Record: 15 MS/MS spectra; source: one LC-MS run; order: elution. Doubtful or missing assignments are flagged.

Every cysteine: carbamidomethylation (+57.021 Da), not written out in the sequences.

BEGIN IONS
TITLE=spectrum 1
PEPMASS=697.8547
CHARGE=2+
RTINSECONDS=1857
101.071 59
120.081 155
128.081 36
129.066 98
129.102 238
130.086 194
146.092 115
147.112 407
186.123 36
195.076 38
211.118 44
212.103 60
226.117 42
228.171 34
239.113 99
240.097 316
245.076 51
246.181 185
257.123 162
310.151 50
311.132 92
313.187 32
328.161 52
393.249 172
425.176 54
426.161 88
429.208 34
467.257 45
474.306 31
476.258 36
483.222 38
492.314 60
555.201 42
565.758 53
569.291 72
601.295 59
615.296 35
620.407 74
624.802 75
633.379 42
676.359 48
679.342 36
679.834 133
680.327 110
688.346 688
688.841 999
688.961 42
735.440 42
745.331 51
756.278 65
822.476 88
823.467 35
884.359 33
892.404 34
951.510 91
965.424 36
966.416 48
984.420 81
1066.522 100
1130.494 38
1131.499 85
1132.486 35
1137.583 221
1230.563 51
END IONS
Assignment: QQADESDKVFVK as its M+1 isotope
Probability correct: 0.99
Chemical formula: C60H96N16O22
Bonds covered: 10 of 11
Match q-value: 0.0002
Peak annotations:
101.071	a1
120.081	immonium F
129.102	y1-H2O
130.086	y1-NH3
147.112	y1
228.171	y2-H2O
239.113	b2-H2O
240.097	b2-NH3
245.076	DE internal
246.181	y2
257.123	b2
310.151	b3-H2O
311.132	b3-NH3
328.161	b3
393.249	y3
425.176	b4-H2O
426.161	b4-NH3
467.257	y8-H2O++
474.306	y4-H2O
476.258	y8++
492.314	y4
555.201	b5-NH3
565.758	b10-H2O++
569.291	y10++
615.296	b11-H2O++
620.407	y5
624.802	y11-NH3++
688.346	parent-H2O++
688.841	parent-NH3++
735.440	y6
756.278	b7-H2O
822.476	y7
951.510	y8
984.420	b9-NH3
1130.494	b10-H2O
1131.499	b10-NH3
1137.583	y10
1230.563	b11-NH3

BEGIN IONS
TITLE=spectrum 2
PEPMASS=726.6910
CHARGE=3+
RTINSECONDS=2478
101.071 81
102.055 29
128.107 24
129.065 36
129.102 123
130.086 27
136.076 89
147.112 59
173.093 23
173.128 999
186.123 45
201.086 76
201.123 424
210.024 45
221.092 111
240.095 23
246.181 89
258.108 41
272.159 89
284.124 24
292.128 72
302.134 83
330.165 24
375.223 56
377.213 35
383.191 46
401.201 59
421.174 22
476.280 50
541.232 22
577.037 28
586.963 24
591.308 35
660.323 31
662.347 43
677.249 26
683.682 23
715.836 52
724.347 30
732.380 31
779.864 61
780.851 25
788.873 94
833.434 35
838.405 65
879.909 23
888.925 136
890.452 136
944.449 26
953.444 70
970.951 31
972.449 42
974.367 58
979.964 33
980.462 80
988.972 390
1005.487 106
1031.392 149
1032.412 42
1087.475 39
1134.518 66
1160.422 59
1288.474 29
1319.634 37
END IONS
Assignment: TVAETVEQGKEN[+0.9840]GTGSNVEVK as its M+1 isotope
Probability correct: 0.90
Chemical formula: C89H149N25O38
Bonds covered: 15 of 20
Source protein: DNA topoisomerase (AXG93_4448s1080, A0A176VDQ8)
Protein positions: 964-984
Protein's organism: Marchantia polymorpha
Peak annotations:
101.071	immonium Q
102.055	immonium E
129.102	y1-H2O
130.086	y1-NH3
147.112	y1
173.093	AE-CO internal
173.128	a2
186.123	GK internal
201.086	AE internal
201.123	b2
240.095	EQ-H2O internal
246.181	y2
258.108	EQ internal
272.159	b3
284.124	AET-H2O internal
302.134	AET internal
330.165	ETV internal
375.223	y3
383.191	b4-H2O
401.201	b4
660.323	y13++
715.836	y14-NH3++
724.347	y14++
732.380	y7
779.864	y15-H2O++
788.873	y15++
833.434	y8
838.405	y16++
888.925	y17++
890.452	y9
944.449	y18-H2O++
953.444	y18++
979.964	y19-H2O++
980.462	y19-NH3++
988.972	y19++
1005.487	y10
1134.518	y11
1319.634	y13

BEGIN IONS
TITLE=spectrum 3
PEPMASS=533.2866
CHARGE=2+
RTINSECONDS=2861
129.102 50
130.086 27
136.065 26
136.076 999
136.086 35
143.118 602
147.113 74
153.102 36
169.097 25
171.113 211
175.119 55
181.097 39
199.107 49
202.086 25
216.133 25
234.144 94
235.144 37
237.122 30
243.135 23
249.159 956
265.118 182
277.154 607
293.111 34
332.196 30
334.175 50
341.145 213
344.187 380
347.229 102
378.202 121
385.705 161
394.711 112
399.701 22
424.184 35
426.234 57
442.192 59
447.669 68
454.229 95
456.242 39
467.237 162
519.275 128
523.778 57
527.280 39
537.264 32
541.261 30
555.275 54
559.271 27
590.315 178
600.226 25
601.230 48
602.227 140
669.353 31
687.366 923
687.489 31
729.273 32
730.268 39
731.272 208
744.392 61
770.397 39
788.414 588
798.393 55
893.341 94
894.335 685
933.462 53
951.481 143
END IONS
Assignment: IYTPAGDISK as its M+1 isotope
Probability correct: 0.99
Chemical formula: C48H77N11O16
Bonds covered: 8 of 9
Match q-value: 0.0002
Source protein: Peptidase M1 leukotriene A4 hydrolase/aminopeptidase C-terminal domain-containing protein (AXG93_3102s1340, A0A176W8A8)
Protein positions: 389-398
Protein's organism: Marchantia polymorpha
Peak annotations:
129.102	y1-H2O
130.086	y1-NH3
136.076	immonium Y
147.113	y1
169.097	PA internal
171.113	TP-CO internal
181.097	TP-H2O internal
199.107	TP internal
216.133	y2-H2O
234.144	y2
237.122	YT-CO internal
249.159	a2
265.118	YT internal
277.154	b2
341.145	PAGD internal
344.187	y7++
347.229	y3
378.202	b3
385.705	y8-H2O++
394.711	y8++
454.229	PAGDI internal
467.237	y9-H2O++
519.275	y5
523.778	parent-H2O++
541.261	PAGDIS internal
590.315	y6
669.353	y7-H2O
687.366	y7
770.397	y8-H2O
788.414	y8
933.462	y9-H2O
951.481	y9

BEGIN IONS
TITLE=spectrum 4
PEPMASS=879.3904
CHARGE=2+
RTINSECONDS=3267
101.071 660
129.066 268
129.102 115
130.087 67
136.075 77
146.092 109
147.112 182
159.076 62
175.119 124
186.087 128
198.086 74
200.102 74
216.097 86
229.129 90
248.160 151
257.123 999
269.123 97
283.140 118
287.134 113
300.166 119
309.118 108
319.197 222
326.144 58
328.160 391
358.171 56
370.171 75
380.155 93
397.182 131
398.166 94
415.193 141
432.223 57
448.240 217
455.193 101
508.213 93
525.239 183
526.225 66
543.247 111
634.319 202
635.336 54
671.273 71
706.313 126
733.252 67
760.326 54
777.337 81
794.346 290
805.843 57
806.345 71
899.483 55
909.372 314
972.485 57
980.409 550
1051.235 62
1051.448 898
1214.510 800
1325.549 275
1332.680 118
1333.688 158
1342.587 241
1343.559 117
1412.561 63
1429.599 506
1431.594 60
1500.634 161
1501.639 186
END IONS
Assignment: AGQASQYAADCWEATK as its M+1 isotope
Probability correct: 0.90
Chemical formula: C74H109N21O27S
Bonds covered: 14 of 15
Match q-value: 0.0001
Peak annotations:
101.071	a2
129.066	b2
129.102	y1-H2O
130.087	y1-NH3
136.075	immonium Y
147.112	y1
159.076	AS internal
186.087	GQ internal
198.086	SQ-H2O internal
200.102	QA internal
216.097	SQ internal
229.129	a3
248.160	y2
257.123	b3
269.123	QAS-H2O internal
287.134	QAS internal
300.166	a4
319.197	y3
328.160	b4
397.182	b5-H2O
398.166	b5-NH3
415.193	b5
448.240	y4
525.239	b6-H2O
526.225	y9++
543.247	b6
634.319	y5
706.313	b7
760.326	b8-NH3
794.346	y6
805.843	y14-H2O++
806.345	y14-NH3++
909.372	y7
980.409	y8
1051.448	y9
1214.510	y10
1325.549	y11-NH3
1412.561	y12-NH3
1429.599	y12
1500.634	y13
1501.639	y13 isotope

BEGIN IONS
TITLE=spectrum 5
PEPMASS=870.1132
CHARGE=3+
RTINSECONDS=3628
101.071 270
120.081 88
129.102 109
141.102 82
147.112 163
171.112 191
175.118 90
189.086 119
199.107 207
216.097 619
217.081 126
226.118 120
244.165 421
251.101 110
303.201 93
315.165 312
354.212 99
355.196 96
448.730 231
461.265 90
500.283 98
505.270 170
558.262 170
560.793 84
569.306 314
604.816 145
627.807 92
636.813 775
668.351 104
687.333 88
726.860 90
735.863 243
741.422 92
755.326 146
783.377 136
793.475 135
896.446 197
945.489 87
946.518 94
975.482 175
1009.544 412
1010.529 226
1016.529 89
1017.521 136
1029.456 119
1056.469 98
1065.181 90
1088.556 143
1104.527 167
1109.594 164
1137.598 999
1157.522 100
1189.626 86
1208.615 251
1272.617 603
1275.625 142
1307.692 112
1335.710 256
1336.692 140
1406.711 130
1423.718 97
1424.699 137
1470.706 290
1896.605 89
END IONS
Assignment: SEQGRPQLLQPTPAESM[+15.9949]QLQQPK as its M+1 isotope
Probability correct: 0.99
Chemical formula: C110H183N33O38S
Bonds covered: 14 of 22
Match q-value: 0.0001
Peak annotations:
101.071	immonium Q
129.102	y1-H2O
147.112	y1
171.112	PT-CO internal
189.086	a2
199.107	PT internal
217.081	b2
226.118	PQ internal
244.165	y2
354.212	y3-H2O
355.196	y3-NH3
448.730	b8++
500.283	y4
505.270	b9++
558.262	b5
560.793	b10-NH3++
569.306	b10++
604.816	y11-CH4SO++
627.807	y11-H2O++
636.813	y11++
668.351	b12++
687.333	y12++
726.860	y13-H2O++
735.863	y13++
741.422	y6
783.377	b7
896.446	b8
975.482	y8
1009.544	b9
1016.529	y18-H2O++
1104.527	y9
1109.594	a10
1137.598	b10
1208.615	y11-CH4SO
1272.617	y11
1307.692	a12
1335.710	b12
1406.711	y13-CH4SO
1470.706	y13

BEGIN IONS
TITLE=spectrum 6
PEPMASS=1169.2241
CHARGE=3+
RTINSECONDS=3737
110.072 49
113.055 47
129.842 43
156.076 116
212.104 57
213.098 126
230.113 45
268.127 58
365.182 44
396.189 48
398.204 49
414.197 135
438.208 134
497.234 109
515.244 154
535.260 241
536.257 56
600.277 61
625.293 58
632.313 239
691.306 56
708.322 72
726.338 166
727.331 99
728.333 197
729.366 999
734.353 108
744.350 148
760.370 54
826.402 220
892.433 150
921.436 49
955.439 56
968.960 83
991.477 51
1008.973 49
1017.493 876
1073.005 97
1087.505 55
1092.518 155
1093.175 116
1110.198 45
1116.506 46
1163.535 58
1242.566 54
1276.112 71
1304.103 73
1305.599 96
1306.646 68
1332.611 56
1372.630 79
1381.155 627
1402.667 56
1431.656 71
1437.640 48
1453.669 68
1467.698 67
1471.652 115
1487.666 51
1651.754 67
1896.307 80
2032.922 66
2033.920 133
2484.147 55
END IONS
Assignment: GTAPSTQTPGGPYQQPPSTPSPGGHQVYPPPPQGH as its M+1 isotope
Probability correct: 0.99
Chemical formula: C155H226N44O50
Bonds covered: 17 of 34
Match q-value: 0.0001
Source protein: GRAM domain-containing protein (AXG93_392s1190, A0A176WSL9)
Protein positions: 297-331
Protein's organism: Marchantia polymorpha
Peak annotations:
110.072	immonium H
156.076	y1
212.104	b3-H2O
213.098	y2
230.113	b3
365.182	y7++
396.189	b5-H2O
414.197	b5
438.208	y4
497.234	b6-H2O
515.244	b6
535.260	y5
600.277	PGGPYQ internal
625.293	b7-H2O
632.313	y6
726.338	b8-H2O
727.331	b8-NH3
728.333	b8-NH3 isotope
729.366	y7
734.353	y14++
744.350	b8
826.402	y16++
892.433	y8
955.439	b11
968.960	y19++
1008.973	y20-NH3++
1017.493	y20++
1073.005	y21-NH3++
1092.518	y32+++
1304.103	y25++
1372.630	y27-NH3++
1381.155	y27++
1453.669	b15-H2O
1467.698	y14

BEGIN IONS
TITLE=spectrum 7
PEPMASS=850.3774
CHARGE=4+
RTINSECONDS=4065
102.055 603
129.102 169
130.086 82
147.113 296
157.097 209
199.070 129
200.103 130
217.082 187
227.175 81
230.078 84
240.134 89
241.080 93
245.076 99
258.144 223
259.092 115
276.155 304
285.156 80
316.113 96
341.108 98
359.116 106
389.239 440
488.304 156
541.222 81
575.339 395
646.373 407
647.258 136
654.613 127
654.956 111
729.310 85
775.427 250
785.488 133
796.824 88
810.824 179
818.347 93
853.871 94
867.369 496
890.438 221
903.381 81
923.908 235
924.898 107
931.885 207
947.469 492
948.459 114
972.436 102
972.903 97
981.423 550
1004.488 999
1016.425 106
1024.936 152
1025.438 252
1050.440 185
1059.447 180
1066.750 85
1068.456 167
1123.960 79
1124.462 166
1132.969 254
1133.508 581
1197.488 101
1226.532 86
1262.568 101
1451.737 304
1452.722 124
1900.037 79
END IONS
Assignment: VGGGSSSNGNKN[+0.9840]GHSDYLLDSSEEGGDEASVIEK as its M+2 isotope
Probability correct: 0.60
Could also be: VGGGSSSN[+0.9840]GNKNGHSDYLLDSSEEGGDEASVIEK as its M+2 isotope (0.25)
Source protein: H(+)-exporting diphosphatase (AXG93_4689s1650, A0A176WKK0)
Protein positions: 38-71
Protein's organism: Marchantia polymorpha
Peak annotations under the best match:
102.055	immonium E
129.102	a2
130.086	y1-NH3
147.113	y1
157.097	b2
199.070	SE-H2O internal
217.082	SE internal
227.175	LL internal
230.078	GGD internal
241.080	EE-H2O internal
245.076	DE internal
258.144	y2-H2O
259.092	EE internal
276.155	y2
316.113	EEG internal
359.116	EGGD internal
389.239	y3
488.304	y4
575.339	y5
646.373	y6
775.427	y7
890.438	y8
947.469	y9
1004.488	y10
1059.447	b22-NH3++
1123.960	b23-NH3++
1124.462	b23-NH3++ isotope
1226.532	y23++
1262.568	y12

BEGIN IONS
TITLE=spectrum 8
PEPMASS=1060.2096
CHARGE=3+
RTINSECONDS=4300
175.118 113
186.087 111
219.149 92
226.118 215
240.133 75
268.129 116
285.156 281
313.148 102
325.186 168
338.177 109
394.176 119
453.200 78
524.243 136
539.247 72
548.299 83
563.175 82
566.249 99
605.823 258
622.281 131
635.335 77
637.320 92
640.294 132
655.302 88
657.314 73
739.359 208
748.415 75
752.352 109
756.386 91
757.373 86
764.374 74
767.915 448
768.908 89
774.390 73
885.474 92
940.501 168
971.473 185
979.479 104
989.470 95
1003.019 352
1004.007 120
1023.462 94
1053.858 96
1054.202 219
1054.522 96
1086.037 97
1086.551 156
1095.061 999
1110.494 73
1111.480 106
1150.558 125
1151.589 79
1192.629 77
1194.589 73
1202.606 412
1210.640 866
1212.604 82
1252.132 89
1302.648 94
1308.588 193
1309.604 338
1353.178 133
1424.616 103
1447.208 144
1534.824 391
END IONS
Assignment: QGVSTTTVSQPSPSQSAPQVPVEHLSSGGLSK as its M+1 isotope
Probability correct: 0.90
Chemical formula: C134H221N39O50
Bonds covered: 15 of 31
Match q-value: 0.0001
Peak annotations:
186.087	b2
226.118	QP internal
268.129	b3-NH3
285.156	b3
313.148	SQP internal
325.186	PQV internal
548.299	y6
605.823	y12++
635.335	y7
657.314	b7-H2O
748.415	y8
756.386	b8-H2O
757.373	b8-NH3
767.915	y15++
774.390	b8
885.474	y9
971.473	b10-H2O
989.470	b10
1003.019	y20++
1053.858	parent-H2O+++
1054.202	parent-NH3+++
1086.037	y22-H2O++
1086.551	b11
1095.061	y22++
1150.558	y23-NH3++
1192.629	y12-H2O
1202.606	y24++
1210.640	y12
1252.132	y25++
1302.648	y26++
1353.178	y27++
1447.208	y29++
1534.824	y15

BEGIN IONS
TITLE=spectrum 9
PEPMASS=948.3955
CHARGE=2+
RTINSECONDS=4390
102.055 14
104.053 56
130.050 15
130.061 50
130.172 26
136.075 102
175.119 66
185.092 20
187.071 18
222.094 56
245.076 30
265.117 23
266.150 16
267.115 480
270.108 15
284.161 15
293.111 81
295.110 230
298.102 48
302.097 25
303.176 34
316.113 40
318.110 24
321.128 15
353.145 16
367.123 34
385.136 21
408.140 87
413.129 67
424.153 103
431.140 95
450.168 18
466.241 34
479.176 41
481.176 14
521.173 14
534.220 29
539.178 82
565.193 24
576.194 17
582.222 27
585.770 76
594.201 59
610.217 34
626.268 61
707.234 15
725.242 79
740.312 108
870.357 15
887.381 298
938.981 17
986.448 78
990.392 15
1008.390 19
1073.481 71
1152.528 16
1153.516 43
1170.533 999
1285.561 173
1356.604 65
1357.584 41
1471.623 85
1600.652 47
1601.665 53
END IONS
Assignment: MYEDADPSVFNCYQR as its M+1 isotope
Probability correct: 0.99
Chemical formula: C81H115N21O28S2
Bonds covered: 13 of 14
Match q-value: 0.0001
Source protein: Glutathione S-transferase 3, mitochondrial (AXG93_4295s1840, A0A176WAM9)
Protein positions: 96-110
Protein's organism: Marchantia polymorpha
Peak annotations:
102.055	immonium E
104.053	immonium M
136.075	immonium Y
175.119	y1
185.092	PS internal
187.071	DA internal
245.076	ED internal
265.117	YE-CO internal
266.150	PSV-H2O internal
267.115	a2
284.161	PSV internal
293.111	YE internal
295.110	b2
298.102	EDA-H2O internal
302.097	DAD internal
303.176	y2
316.113	EDA internal
408.140	YED internal
424.153	b3
431.140	EDAD internal
466.241	y3
479.176	YEDA internal
521.173	b4-H2O
539.178	b4
582.222	a5
585.770	y9++
610.217	b5
626.268	y4
707.234	b6-H2O
725.242	b6
740.312	y5
870.357	y6-NH3
887.381	y6
986.448	y7
990.392	b9-H2O
1008.390	b9
1073.481	y8
1152.528	y9-H2O
1153.516	y9-NH3
1170.533	y9
1285.561	y10
1356.604	y11
1471.623	y12
1600.652	y13
1601.665	y13 isotope

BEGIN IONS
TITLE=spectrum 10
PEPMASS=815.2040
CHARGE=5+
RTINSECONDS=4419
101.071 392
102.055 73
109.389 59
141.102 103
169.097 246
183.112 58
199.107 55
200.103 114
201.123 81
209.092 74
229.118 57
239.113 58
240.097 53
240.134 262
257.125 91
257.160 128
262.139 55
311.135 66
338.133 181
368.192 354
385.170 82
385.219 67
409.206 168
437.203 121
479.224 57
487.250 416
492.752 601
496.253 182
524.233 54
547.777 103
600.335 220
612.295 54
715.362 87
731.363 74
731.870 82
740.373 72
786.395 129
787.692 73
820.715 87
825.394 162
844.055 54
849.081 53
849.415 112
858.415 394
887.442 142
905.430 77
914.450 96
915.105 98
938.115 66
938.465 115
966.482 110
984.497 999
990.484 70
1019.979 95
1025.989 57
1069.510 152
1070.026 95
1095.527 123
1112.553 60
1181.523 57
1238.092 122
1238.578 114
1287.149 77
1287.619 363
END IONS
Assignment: QPEVSASLDTSPEKHDEKDAVDIVPAAQQPTADLPQDK as its M+2 isotope
Probability correct: 0.90
Chemical formula: C173H277N47O66
Bonds covered: 10 of 37
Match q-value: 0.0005
Source protein: Uncharacterized protein (MARPO_0081s0068, A0A2R6WKH0)
Protein's organism: Marchantia polymorpha
Peak annotations:
101.071	a1
102.055	immonium E
141.102	PA-CO internal
169.097	PA internal
183.112	SL-H2O internal
199.107	PT internal
200.103	AQ internal
201.123	SL internal
209.092	b2-NH3
229.118	EV internal
240.134	PAA internal
257.125	QQ internal
262.139	y2
338.133	b3-NH3
368.192	PAAQ internal
385.170	PTAD internal
437.203	b4-NH3
487.250	y4
492.752	y9++
496.253	PAAQQ internal
524.233	b5-NH3
547.777	y10-H2O++
600.335	y5
612.295	b6
715.362	y6
731.363	y14-H2O++
731.870	y14-NH3++
740.373	y14++
786.395	y7
887.442	y8
966.482	y9-H2O
984.497	y9
1095.527	b31+++
1112.553	y10
1181.523	b22-NH3++
1287.619	b24-NH3++

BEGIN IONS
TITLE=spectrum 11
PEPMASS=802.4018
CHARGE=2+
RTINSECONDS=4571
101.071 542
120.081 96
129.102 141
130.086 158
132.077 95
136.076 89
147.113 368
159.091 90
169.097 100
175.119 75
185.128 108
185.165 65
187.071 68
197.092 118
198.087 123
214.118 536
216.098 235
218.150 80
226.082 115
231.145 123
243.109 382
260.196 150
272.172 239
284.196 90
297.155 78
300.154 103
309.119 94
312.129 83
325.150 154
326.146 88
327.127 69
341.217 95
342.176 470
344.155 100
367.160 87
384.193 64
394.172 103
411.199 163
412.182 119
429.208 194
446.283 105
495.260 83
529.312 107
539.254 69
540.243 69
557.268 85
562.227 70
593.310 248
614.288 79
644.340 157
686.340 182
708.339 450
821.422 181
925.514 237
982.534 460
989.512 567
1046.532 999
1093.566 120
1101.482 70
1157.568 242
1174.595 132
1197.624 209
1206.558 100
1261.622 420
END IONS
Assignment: VNQSQGPAIDM[+15.9949]WIK as its M+1 isotope
Probability correct: 0.90
Could also be: VNQSQGPAIDMW[+15.9949]IK as its M+1 isotope (0.10)
These differ only in where the modification sits.
Chemical formula: C70H111N19O22S
Bonds covered: 10 of 13
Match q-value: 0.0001
Source protein: ATP-dependent Clp protease proteolytic subunit (AXG93_4735s1030, A0A176WNJ4)
Protein positions: 298-311
Protein's organism: Marchantia polymorpha
Peak annotations under the best match:
101.071	immonium Q
129.102	y1-H2O
130.086	y1-NH3
147.113	y1
159.091	immonium W
169.097	PA internal
185.128	AI internal
197.092	b2-NH3
198.087	QS-H2O internal
214.118	b2
216.098	QS internal
243.109	NQ internal
260.196	y2
300.154	AID internal
325.150	b3-NH3
326.146	QSQ-H2O internal
342.176	b3
344.155	QSQ internal
411.199	b4-H2O
412.182	b4-NH3
429.208	b4
495.260	y8++
529.312	y4-CH4SO
539.254	b5-H2O
540.243	b5-NH3
557.268	b5
593.310	y4
614.288	b6
644.340	y5-CH4SO
686.340	y12-H2O++
708.339	y5
821.422	y6
925.514	y8-CH4SO
982.534	y9-CH4SO
989.512	y8
1046.532	y9
1157.568	y10-NH3
1174.595	y10
1197.624	y11-CH4SO
1261.622	y11

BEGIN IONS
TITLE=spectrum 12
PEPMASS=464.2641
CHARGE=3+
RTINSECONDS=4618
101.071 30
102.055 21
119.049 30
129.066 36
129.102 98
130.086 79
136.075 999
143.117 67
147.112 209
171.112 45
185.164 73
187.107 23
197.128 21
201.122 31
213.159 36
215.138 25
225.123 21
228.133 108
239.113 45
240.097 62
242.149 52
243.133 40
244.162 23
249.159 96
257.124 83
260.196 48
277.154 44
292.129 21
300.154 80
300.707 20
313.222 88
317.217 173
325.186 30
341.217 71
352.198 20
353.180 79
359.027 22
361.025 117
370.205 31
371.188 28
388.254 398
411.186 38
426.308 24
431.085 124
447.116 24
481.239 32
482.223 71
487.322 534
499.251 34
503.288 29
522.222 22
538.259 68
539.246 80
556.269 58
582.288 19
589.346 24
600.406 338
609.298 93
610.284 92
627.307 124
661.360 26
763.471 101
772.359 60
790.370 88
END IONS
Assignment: QQLEGAYLVAGIK as its M+1 isotope
Probability correct: 0.99
Chemical formula: C63H104N16O19
Bonds covered: 11 of 12
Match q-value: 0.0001
Peak annotations:
101.071	a1
102.055	immonium E
129.066	GA internal
129.102	y1-H2O
130.086	y1-NH3
136.075	immonium Y
143.117	VA-CO internal
147.112	y1
171.112	VA internal
185.164	LV-CO internal
213.159	LV internal
215.138	LE-CO internal
225.123	LE-H2O internal
228.133	VAG internal
239.113	b2-H2O
240.097	b2-NH3
242.149	QL internal
243.133	LE internal
244.162	y5++
249.159	YL-CO internal
257.124	b2
260.196	y2
277.154	YL internal
292.129	GAY internal
300.154	LEG internal
300.707	y6++
317.217	y3
341.217	LVAG internal
352.198	b3-H2O
353.180	b3-NH3
370.205	b3
388.254	y4
481.239	b4-H2O
482.223	b4-NH3
487.322	y5
499.251	b4
538.259	b5-H2O
539.246	b5-NH3
556.269	b5
600.406	y6
609.298	b6-H2O
610.284	b6-NH3
627.307	b6
763.471	y7
772.359	b7-H2O
790.370	b7

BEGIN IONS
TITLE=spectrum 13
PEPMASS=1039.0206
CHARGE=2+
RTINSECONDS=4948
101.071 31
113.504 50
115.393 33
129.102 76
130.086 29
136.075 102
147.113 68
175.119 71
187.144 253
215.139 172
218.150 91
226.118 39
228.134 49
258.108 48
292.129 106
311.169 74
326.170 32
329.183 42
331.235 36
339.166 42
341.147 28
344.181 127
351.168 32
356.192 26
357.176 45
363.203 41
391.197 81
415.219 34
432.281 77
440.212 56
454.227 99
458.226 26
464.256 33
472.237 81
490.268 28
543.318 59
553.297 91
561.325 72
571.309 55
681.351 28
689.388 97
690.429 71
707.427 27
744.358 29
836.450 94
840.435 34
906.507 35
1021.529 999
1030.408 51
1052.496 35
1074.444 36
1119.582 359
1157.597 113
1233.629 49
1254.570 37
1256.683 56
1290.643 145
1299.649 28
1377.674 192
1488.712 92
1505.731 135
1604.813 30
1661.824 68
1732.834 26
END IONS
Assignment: TIEAGVQSGNPWFQETLAK as its M+1 isotope
Probability correct: 0.99
Chemical formula: C93H142N24O30
Bonds covered: 16 of 18
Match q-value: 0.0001
Source protein: 3-hydroxyisobutyryl-CoA hydrolase (AXG93_3017s1090, A0A176WGY0)
Protein positions: 274-292
Protein's organism: Marchantia polymorpha
Peak annotations:
101.071	immonium Q
129.102	y1-H2O
130.086	y1-NH3
147.113	y1
187.144	a2
215.139	b2
218.150	y2
228.134	VQ internal
258.108	QE internal
326.170	b3-H2O
331.235	y3
344.181	b3
356.192	AGVQ internal
357.176	EAGV internal
415.219	b4
432.281	y4
454.227	b5-H2O
472.237	b5
543.318	y5-H2O
553.297	b6-H2O
561.325	y5
571.309	b6
681.351	b7-H2O
689.388	y6
744.358	y13-H2O++
836.450	y7
1119.582	y9
1233.629	y10
1290.643	y11
1377.674	y12
1488.712	y13-NH3
1505.731	y13
1604.813	y14
1661.824	y15

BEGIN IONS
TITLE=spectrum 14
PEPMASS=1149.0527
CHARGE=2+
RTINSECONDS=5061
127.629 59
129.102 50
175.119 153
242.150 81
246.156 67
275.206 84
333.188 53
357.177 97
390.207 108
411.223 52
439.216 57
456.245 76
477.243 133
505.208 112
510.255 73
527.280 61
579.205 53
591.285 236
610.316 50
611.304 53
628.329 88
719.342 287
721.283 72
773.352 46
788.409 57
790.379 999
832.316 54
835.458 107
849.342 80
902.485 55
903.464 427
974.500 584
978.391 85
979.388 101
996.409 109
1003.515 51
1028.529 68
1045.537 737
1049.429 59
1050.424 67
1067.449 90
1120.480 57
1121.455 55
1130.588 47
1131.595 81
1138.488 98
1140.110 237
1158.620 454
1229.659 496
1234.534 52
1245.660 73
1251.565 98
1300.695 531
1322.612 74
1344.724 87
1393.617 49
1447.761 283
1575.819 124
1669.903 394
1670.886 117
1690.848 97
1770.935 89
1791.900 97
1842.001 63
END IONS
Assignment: AATNM[+15.9949]TDQFAALAAIAQNSGSAR as its M+1 isotope
Probability correct: 0.99
Chemical formula: C94H154N30O35S
Bonds covered: 18 of 22
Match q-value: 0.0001
Source protein: Peptidase M1 leukotriene A4 hydrolase/aminopeptidase C-terminal domain-containing protein (AXG93_3102s1340, A0A176W8A8)
Protein positions: 869-891
Protein's organism: Marchantia polymorpha
Peak annotations:
175.119	y1
246.156	y2
333.188	y3
390.207	y4
477.243	y5
505.208	b5
591.285	y6
719.342	y7
721.283	b7
773.352	y8-NH3
788.409	y16++
790.379	y8
832.316	b8-NH3
849.342	b8
903.464	y9
974.500	y10
978.391	b9-H2O
979.388	b9-NH3
996.409	b9
1045.537	y11
1049.429	b10-H2O
1050.424	b10-NH3
1067.449	b10
1120.480	b11-H2O
1121.455	b11-NH3
1138.488	b11
1158.620	y12
1229.659	y13
1234.534	b12-NH3
1251.565	b12
1300.695	y14
1322.612	b13
1447.761	y15
1575.819	y16
1690.848	y17
1791.900	y18

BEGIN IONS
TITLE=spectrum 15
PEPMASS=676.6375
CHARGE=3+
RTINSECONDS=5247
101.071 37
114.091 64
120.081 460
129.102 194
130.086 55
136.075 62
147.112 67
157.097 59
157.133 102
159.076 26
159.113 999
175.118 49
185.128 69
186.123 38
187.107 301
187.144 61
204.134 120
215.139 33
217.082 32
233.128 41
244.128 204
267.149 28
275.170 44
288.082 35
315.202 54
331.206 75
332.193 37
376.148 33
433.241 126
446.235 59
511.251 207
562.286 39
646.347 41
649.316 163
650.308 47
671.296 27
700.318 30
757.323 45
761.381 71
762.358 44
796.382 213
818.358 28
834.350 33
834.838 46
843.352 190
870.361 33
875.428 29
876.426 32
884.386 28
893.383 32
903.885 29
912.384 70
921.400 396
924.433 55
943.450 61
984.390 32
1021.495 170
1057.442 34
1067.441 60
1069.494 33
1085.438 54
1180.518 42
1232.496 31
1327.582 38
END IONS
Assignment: SVGVGDDAFNTFFSETGAGK plus a sodium ion in place of a proton (+21.982 Da), site not determined
Probability correct: 0.90
Source protein: Tubulin alpha chain (AXG93_2507s1070, A0A176W7C9)
Protein positions: 41-60
Protein's organism: Marchantia polymorpha
Peak annotations:
120.081	immonium F
129.102	y1-H2O
130.086	y1-NH3
147.112	y1
157.097	VG internal
159.076	TG internal
159.113	a2
186.123	y2-H2O
187.107	b2
204.134	y2
217.082	SE internal
244.128	b3
275.170	y3
332.193	y4
433.241	y5
562.286	y6
649.316	y7
757.323	y14++
796.382	y8
834.350	y16-H2O++
834.838	y16-NH3++
843.352	y16++
870.361	b9
884.386	y17-NH3++
912.384	y18-H2O++
921.400	y18++
943.450	y9
984.390	b10
1067.441	b11-H2O
1085.438	b11
1232.496	b12

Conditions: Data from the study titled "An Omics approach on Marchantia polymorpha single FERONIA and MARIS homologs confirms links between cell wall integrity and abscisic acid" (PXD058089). The biological source of the sample is Marchantia polymorpha. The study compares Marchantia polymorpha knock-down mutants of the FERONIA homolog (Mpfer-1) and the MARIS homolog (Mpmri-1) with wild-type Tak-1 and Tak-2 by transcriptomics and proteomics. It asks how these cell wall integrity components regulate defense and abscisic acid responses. Recorded for this sample: run type: fraction series; material: thallus with rhizoids; pooled conditions: Tak-1, Tak-2, Mpfer-1, Mpmri-1; extract: strong cation exchange fractionation; fraction: SCX fraction 5. Protease: trypsin. MS instrument: Q Exactive Plus | fragmentation: HCD.